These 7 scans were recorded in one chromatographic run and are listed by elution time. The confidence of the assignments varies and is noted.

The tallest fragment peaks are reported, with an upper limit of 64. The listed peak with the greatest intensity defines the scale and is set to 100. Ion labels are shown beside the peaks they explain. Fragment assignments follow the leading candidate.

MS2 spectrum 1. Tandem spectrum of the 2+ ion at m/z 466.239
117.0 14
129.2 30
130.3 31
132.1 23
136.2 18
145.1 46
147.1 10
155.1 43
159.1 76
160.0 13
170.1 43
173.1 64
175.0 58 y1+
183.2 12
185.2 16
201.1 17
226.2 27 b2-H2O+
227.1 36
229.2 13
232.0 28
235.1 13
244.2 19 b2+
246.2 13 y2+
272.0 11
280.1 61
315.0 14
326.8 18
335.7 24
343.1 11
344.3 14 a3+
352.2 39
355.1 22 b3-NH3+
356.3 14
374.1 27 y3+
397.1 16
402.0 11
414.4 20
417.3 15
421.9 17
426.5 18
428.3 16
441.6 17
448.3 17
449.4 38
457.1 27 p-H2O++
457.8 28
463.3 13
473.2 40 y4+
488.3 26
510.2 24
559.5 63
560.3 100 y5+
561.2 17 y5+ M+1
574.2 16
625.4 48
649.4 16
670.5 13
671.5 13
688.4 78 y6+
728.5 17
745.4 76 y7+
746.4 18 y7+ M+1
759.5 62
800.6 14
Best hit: WGQSVQAR (confident)

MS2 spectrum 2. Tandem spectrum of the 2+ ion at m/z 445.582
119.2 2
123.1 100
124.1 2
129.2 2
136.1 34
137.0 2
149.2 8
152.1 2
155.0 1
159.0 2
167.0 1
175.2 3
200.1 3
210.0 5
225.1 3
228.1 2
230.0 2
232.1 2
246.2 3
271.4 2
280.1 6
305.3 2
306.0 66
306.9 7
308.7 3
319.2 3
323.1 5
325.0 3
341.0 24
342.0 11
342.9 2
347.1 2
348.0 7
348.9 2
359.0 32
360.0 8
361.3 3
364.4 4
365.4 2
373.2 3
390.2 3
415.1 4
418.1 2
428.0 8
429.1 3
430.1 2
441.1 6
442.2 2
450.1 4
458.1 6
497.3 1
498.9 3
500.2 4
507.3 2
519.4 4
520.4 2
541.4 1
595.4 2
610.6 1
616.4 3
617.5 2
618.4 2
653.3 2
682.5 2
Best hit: no peptide assigned

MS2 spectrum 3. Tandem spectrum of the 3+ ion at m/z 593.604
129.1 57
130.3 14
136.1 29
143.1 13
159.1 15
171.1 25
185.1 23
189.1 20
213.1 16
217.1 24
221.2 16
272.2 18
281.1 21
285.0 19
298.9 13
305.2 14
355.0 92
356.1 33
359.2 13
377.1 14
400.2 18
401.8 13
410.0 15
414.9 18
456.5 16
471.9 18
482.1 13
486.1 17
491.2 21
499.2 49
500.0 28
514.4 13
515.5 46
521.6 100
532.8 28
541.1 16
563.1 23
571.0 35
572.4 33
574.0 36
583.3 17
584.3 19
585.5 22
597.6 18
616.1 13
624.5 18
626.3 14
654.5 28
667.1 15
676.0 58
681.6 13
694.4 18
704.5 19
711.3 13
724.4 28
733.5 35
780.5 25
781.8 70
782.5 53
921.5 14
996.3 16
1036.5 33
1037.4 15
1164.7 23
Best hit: no confident match

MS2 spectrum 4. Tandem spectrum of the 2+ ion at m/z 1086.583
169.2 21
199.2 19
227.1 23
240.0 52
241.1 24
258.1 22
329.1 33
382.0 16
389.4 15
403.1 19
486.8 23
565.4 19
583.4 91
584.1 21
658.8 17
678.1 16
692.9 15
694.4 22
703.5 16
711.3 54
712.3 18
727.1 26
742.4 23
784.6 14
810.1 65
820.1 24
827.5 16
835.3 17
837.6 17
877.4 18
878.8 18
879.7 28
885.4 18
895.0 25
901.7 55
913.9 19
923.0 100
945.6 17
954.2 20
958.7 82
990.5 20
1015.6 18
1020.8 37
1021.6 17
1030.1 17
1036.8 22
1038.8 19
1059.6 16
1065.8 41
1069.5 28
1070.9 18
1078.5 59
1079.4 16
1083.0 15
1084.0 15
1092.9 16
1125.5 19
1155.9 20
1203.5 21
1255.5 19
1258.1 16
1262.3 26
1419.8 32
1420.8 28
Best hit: none found

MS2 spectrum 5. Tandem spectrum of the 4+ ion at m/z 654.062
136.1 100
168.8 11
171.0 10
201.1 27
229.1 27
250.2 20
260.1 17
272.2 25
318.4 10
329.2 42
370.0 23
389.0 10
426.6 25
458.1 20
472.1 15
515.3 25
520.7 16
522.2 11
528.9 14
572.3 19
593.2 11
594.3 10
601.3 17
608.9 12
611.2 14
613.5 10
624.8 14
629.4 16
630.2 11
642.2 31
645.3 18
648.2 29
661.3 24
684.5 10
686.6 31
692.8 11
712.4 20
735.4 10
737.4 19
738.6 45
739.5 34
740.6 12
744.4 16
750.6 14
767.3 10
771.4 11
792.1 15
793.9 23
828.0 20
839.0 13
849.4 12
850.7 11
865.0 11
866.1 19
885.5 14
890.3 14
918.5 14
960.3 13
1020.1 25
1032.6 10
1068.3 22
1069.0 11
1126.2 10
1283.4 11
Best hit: not identified

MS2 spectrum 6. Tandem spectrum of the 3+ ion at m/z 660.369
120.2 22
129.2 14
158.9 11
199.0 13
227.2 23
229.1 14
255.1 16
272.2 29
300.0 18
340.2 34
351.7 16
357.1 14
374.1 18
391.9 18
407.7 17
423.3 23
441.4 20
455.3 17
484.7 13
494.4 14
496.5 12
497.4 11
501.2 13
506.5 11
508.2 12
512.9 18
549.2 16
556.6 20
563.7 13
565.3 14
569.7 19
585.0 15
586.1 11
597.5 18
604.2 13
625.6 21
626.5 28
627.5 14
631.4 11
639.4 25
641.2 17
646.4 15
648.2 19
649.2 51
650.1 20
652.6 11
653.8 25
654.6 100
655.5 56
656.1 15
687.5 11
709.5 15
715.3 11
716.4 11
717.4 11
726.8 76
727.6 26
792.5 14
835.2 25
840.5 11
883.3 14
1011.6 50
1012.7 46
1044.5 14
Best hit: no peptide assigned

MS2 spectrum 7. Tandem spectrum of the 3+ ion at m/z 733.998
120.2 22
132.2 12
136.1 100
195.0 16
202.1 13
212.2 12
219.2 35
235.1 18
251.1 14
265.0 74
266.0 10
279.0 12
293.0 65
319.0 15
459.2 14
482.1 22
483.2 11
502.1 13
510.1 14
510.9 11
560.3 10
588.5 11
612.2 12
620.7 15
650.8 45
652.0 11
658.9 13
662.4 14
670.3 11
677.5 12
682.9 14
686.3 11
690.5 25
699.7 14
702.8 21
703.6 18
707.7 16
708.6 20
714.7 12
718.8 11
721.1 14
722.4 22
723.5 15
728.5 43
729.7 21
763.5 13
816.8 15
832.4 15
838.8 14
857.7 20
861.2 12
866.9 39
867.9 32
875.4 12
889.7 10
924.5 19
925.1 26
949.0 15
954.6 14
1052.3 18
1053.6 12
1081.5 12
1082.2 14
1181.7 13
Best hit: none found

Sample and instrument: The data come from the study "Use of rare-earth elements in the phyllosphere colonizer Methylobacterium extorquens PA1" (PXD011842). Sample from Methylorubrum extorquens PA1. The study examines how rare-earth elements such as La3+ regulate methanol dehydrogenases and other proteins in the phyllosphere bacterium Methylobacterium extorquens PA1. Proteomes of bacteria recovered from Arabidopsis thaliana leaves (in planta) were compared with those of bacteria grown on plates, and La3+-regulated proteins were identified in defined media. The sample was digested using trypsin. For these measurements the instrument was Orbitrap Fusion and fragmentation was done by HCD. The fragment scans are low resolution (about ±0.5 m/z).